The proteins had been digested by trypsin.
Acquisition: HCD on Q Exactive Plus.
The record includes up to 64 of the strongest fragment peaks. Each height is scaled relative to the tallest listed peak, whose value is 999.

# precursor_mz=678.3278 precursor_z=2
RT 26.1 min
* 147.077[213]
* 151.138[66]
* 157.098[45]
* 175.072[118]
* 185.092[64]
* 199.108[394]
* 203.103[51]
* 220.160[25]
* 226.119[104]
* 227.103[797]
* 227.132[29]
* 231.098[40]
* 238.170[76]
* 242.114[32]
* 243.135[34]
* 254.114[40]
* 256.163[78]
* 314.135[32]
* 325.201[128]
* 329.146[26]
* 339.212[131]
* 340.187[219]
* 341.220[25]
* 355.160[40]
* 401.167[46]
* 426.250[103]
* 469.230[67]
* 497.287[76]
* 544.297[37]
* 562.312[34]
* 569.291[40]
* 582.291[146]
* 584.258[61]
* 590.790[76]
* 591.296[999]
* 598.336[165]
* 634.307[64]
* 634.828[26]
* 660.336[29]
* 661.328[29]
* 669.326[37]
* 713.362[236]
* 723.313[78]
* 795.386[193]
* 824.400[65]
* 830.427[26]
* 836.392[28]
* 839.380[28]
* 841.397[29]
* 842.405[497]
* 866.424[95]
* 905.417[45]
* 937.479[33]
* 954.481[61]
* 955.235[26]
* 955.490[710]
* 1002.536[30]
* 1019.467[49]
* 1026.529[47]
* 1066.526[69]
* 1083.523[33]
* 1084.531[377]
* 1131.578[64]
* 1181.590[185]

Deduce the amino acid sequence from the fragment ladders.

The precursor m/z of 678.3278 at charge 2+ translates to a neutral mass of 1354.641 Da.

The y series goes from the C-terminus, and its starting value is water plus a proton (19.018):
y1 151.138: +132.120 = K(+4.03)
y2 238.170: +87.032 = S
y3 325.201: +87.031 = S
y4 426.250: +101.049 = T
y5 497.287: +71.037 = A
y6 598.336: +101.049 = T
y7 713.362: +115.026 = D
y8 842.405: +129.043 = E
y9 955.490: +113.085 = L/I
y10 1084.531: +129.041 = E
y11 1181.590: +97.059 = P
From the final y ion to the full peptide (MH+): 174.06 = a gap (could be A + C, or S + S, in either order)

b series read N-terminus first; origin at a proton (1.007):
b2 175.072: +174.065 = a gap (could be A + C, or S + S, in either order)
b4 401.167: +226.095 = a gap (could be E + P, in either order)

These singly charged ions give only part of the sequence: {174.065}PELEDTATSSK[+4.0251]. Each L may be isoleucine.

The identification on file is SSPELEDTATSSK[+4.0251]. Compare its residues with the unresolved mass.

174.065 = SS (calculated 174.064)
The peptide's calculated mass is 1354.640 Da.

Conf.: 99%
Marked peaks: 147.077 [a2], 151.138 [y1], 157.098 [internal-SP-CO], 175.072 [b2], 185.092 [internal-SP], 199.108 [internal-PE-CO], 220.160 [y2-H2O], 227.103 [internal-PE], 238.170 [y2], 243.135 [internal-EL], 254.114 [b3-H2O], 314.135 [internal-SPE], 325.201 [y3], 340.187 [internal-PEL], 401.167 [b4], 426.250 [y4], 469.230 [internal-PELE], 497.287 [y5], 582.291 [y11-H2O^2], 584.258 [internal-PELED], 591.296 [y11^2], 598.336 [y6], 669.326 [precursor-H2O^2], 713.362 [y7], 824.400 [y8-H2O], 842.405 [y8], 937.479 [y9-H2O], 955.490 [y9], 1066.526 [y10-H2O], 1084.531 [y10], 1181.590 [y11]